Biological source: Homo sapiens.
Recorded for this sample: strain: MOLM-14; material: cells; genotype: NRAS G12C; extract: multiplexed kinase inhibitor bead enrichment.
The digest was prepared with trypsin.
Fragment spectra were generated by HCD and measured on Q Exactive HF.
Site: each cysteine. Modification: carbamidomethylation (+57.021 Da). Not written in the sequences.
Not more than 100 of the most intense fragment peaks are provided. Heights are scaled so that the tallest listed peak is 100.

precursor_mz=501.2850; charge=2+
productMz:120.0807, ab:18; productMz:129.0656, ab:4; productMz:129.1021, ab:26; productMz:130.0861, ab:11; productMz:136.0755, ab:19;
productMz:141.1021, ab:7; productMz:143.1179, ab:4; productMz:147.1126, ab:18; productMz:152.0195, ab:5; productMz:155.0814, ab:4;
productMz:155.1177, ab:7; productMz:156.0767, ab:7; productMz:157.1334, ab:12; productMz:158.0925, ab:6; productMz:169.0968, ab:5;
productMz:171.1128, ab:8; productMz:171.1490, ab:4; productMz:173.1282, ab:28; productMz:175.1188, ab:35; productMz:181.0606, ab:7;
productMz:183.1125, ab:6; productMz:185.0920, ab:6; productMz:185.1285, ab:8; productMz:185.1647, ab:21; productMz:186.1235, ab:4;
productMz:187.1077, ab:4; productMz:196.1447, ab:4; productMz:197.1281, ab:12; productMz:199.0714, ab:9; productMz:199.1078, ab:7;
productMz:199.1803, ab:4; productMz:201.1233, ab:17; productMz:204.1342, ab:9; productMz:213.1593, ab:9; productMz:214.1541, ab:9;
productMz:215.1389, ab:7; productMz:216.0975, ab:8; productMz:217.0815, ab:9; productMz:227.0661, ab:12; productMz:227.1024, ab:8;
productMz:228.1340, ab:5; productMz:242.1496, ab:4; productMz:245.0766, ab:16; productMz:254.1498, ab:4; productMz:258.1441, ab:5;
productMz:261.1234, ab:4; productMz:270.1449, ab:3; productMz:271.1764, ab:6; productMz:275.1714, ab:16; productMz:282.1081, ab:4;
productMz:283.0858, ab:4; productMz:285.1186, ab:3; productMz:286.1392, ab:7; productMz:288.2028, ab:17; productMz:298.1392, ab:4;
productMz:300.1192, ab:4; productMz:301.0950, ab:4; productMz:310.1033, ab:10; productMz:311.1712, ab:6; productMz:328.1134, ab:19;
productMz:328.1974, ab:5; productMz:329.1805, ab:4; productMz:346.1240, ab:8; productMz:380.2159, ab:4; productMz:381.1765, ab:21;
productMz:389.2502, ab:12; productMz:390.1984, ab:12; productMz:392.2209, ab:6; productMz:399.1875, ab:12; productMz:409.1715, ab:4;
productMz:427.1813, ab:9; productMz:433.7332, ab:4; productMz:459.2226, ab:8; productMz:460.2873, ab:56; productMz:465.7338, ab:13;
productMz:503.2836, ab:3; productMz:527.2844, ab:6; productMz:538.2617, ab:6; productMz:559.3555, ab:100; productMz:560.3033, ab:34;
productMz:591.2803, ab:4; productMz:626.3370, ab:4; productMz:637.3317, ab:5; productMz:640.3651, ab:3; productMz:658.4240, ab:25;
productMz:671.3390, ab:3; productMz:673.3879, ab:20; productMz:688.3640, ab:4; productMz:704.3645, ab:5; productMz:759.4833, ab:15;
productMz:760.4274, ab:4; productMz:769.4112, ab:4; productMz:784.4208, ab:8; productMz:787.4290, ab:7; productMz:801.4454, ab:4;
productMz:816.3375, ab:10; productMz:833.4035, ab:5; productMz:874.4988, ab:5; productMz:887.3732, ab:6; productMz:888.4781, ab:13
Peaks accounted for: y(1) at 147.1126, y(2) at 204.1342, y(3) at 275.1714, y(4) at 390.1984, y(5) at 503.2836, y(6) at 560.3033, y(7) at 673.3879, y(8) at 801.4454, y(9) at 888.4781, b(2) at 201.1233, b(3) at 329.1805, y(1)-H2O at 129.1021, y(1)-NH3 at 130.0861, y(2)-H2O at 186.1235, y(2)-NH3 at 187.1077, y(3)-NH3 at 258.1441, y(8)-NH3 at 784.4208, y(8)-H2O++ at 392.2209, b(2)-H2O at 183.1125, b(3)-H2O at 311.1712, a(2) at 173.1282, int(GLD) at 286.1392
Call: LSQLGLDAGK [0.99]
Modified residues: none
Calculated mass: 1000.5553 Da
Cleavages seen: 9 of 9
From protein: TGF-beta-activated kinase 1 and MAP3K7-binding protein 1 (TAB1, Q15750)
Protein positions: 218-227
Measured neutral mass: 1000.555 Da
Order taken from the database: none
Likely also present: EDTVVATLR (2+), giving y(1) at 175.1188, b(2) at 245.0766, y(2) at 288.2028, b(3) at 346.1240, y(3) at 389.2502, y(4) at 460.2873, y(5) at 559.3555, y(6) at 658.4240, y(8) at 874.4988